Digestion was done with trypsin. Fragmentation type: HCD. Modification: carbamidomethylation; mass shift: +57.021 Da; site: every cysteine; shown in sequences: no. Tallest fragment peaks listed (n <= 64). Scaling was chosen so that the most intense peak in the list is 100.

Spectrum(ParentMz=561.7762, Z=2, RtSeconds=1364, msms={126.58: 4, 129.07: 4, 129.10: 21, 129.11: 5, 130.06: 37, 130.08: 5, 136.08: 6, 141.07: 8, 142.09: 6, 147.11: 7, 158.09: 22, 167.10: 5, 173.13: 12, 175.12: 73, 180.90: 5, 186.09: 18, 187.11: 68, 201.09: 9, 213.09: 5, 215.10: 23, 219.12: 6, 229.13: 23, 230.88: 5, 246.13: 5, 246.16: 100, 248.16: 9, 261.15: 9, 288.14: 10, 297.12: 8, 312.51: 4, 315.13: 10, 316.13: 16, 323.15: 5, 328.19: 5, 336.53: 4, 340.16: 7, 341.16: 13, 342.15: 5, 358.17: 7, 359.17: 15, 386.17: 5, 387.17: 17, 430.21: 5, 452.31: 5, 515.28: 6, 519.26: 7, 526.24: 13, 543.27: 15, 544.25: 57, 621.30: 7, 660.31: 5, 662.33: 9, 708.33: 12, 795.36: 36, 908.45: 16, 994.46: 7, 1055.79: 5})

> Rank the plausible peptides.
DVLSSCSLNK - confident, 99%

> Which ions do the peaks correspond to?
147.11: y1
261.15: y2
621.30: y5
708.33: y6
795.36: y7
908.45: y8
215.10: b2
328.19: b3
129.10: y1-H2O
130.08: y1-NH3
187.11: a2

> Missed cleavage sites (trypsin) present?
Zero.

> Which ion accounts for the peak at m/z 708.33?
m/z 708.33 is due to y6, that is, the last 6 residues (SCSLNK), charge 1+.

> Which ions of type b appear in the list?
b2 and b3.

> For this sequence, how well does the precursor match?
Expected m/z 561.7766; deviation -0.7 ppm.